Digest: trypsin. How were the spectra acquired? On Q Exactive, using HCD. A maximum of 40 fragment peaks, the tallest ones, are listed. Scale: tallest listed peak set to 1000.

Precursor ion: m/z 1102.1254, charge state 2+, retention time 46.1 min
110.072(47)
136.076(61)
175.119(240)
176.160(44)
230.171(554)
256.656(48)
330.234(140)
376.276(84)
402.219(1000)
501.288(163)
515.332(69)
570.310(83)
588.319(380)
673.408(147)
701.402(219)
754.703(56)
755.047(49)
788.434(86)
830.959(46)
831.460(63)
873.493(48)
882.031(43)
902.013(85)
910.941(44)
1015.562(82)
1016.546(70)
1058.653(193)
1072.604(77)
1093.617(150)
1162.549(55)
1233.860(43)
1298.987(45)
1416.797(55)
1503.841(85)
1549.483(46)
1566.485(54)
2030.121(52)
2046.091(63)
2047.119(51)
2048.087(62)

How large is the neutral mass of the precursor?
The expression (m/z − 1.00728) × 2 evaluates to 2202.236 Da.

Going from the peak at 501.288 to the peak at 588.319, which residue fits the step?
The spacing of 87.031 matches serine (S), whose residue mass is 87.032.

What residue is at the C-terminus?
Arginine, i.e. R.

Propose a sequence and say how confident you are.
[TMT6plex]-GDVSISVEEGK[TMT6plex]ENLLR [secure, 99%]

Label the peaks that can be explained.
y1: 175.119
y4: 515.332
y7: 1058.653
b2: 402.219
b3: 501.288
b4: 588.319
b5: 701.402
b6: 788.434
b8: 1016.546
b4-H2O: 570.310
a5: 673.408
prec-NH3++: 1093.617
tag ion: 230.171

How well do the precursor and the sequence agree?
The expected m/z is 1102.1204, making the error +4.6 ppm.

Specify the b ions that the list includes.
b2, b3, b4, b5, b6 and b8.

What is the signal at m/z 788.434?
The ion at m/z 788.434 is b6, corresponding to the first 6 residues (GDVSIS), charge 1+.